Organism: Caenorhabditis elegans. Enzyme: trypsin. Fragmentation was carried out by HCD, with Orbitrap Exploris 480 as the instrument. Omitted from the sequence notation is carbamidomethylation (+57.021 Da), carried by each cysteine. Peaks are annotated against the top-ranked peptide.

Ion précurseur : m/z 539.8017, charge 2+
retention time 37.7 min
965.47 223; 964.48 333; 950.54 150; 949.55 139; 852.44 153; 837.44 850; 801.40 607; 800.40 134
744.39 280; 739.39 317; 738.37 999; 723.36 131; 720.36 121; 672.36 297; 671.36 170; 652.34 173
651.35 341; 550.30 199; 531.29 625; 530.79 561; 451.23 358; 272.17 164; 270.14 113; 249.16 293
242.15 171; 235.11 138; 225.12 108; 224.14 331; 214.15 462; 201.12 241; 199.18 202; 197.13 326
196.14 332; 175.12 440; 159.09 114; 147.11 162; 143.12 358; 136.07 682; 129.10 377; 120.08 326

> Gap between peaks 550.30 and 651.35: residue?
The spacing comes out at 101.05. That corresponds to threonine (T), residue mass 101.05.

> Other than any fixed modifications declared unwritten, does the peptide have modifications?
No modification to report.

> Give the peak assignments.
175.12 is y1 +R; 451.23 is y3 +FE; 550.30 is y4 +V; 651.35 is y5 +T; 738.37 is y6 +S; 837.44 is y7 +V; 950.54 is y8 +L; 242.15 is b2 +QL; 720.36 is y6-H2O; 224.14 is b2-H2O; 225.12 is b2-NH3; 214.15 is a2; 530.79 is p-H2O²⁺; 531.29 is p-NH3²⁺; 201.12 is int TV; 120.08 is F immonium

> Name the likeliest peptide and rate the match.
QLVSTVFER [probable, 90%]

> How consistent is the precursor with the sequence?
We calculate m/z 539.7982, so the error is +6.5 ppm.

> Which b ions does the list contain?
b2.